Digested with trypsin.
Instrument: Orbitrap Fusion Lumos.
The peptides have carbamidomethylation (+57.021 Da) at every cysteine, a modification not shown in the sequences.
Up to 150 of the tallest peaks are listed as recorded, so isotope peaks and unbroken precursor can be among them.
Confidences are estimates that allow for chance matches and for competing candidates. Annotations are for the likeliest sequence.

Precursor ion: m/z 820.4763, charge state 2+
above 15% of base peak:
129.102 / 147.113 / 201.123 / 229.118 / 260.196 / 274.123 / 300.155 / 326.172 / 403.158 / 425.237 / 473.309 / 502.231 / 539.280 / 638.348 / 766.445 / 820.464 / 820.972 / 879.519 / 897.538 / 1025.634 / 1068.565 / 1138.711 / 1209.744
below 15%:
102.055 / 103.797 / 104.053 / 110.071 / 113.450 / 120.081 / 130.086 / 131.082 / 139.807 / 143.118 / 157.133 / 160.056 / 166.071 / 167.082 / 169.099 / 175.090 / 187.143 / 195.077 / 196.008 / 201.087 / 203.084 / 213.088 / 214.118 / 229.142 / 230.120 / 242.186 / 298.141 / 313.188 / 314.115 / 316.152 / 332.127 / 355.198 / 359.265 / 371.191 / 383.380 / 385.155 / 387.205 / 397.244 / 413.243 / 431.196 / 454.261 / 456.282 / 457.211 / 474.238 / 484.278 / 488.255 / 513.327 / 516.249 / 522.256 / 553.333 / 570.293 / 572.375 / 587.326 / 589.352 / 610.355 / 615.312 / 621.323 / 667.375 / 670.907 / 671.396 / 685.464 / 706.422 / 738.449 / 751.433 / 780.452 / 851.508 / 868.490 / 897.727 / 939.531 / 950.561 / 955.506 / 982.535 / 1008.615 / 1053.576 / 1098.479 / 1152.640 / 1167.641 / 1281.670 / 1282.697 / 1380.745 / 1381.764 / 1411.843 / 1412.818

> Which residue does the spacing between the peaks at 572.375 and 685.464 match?
The gap equals 113.089 and corresponds to leucine or isoleucine (L/I), which has a residue mass of 113.084.

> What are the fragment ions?
147.113,y1 +K
260.196,y2 +I
359.265,y3 +V
473.309,y4 +N
572.375,y5 +V
685.464,y6 +L
897.538,y8 +PD
1025.634,y9 +K
513.327,y9++
1138.711,y10 +L
1209.744,y11 +A
670.907,y12++ +M
1411.843,y13 +A
706.422,y13++
229.118,b2 +VE
300.155,b3 +A
431.196,b4 +M
502.231,b5 +A
615.312,b6 +L
955.506,b9 +KPD
1068.565,b10 +L
1167.641,b11 +V
1281.670,b12 +N
1380.745,b13 +V
129.102,y1-H2O
130.086,y1-NH3
242.186,y2-H2O
456.282,y4-NH3
879.519,y8-H2O
1008.615,y9-NH3
201.123,a2
474.238,a5
175.090,internal AM-CO
201.087,internal EA
203.084,internal AM
213.088,internal PD
214.118,internal VN
274.123,internal AMA
313.188,internal VNV
314.115,internal EAM-H2O
326.172,internal PDL
332.127,internal EAM
387.205,internal AMAL
425.237,internal PDLV
539.280,internal PDLVN
638.348,internal PDLVNV
102.055,imm(E)
104.053,imm(M)
230.120,b2 isotope

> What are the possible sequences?
  VEAMALKPDLVNVIK, probability 0.99

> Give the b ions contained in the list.
b2, b3, b4, b5, b6, b9, b10, b11, b12 and b13.

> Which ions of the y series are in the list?
y1, y2, y3, y4, y5, y6, y8, y9, y10, y11, y12 and y13.

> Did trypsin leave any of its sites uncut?
None were missed.